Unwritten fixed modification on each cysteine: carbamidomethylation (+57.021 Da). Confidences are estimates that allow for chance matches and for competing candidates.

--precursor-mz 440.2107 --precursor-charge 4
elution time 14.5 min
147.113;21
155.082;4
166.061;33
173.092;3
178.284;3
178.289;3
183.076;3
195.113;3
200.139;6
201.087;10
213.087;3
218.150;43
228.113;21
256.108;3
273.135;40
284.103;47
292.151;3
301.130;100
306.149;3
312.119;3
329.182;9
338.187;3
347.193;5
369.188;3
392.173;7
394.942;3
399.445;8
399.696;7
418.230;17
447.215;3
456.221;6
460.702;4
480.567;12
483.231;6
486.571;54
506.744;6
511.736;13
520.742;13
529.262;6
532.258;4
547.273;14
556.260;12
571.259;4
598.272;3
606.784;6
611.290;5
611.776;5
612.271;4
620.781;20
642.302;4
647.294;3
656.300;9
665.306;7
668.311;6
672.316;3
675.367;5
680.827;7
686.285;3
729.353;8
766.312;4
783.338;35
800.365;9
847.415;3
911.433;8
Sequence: YHPDRNQGDKEAEAK (99%)
Mods: none
Explained intensity: 55%
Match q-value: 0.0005
Residues the ladder does not order: D4-Q7, G8-D9
Fragment ions: 147.113 is y1 | 173.092 is int EA-CO | 183.076 is int EA-H2O | 200.139 is y2-H2O | 201.087 is int EA | 213.087 is int PD | 218.150 is y2 | 273.135 is a2 | 301.130 is b2 | 329.182 is y3-H2O | 338.187 is y6²⁺ | 347.193 is y3 | 369.188 is int PDR | 399.445 is y14⁴⁺ | 399.696 is y14⁴⁺ M+1 | 418.230 is y4 | 483.231 is int PDRN | 486.571 is y13³⁺ | 529.262 is y5-H2O | 532.258 is y14³⁺ | 547.273 is y5 | 611.290 is int PDRNQ | 668.311 is int PDRNQG | 672.316 is y12-NH3²⁺ | 675.367 is y6 | 680.827 is y12²⁺ | 729.353 is y13²⁺ | 847.415 is y8

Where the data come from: Biological source: Escherichia coli. Sample details: run type: fraction series; strain: K12; material: affinity pull-down eluate from cell lysate; genotype: SPA-tagged rpoB; treatment: anti-FLAG pull-down, bait RpoB; extract: sulfo-SDA crosslinked tryptic peptides, peptide size exclusion fraction; fraction: SEC fraction 11. Proteins were proteolysed with trypsin. Analysis was carried out on Orbitrap Fusion Lumos.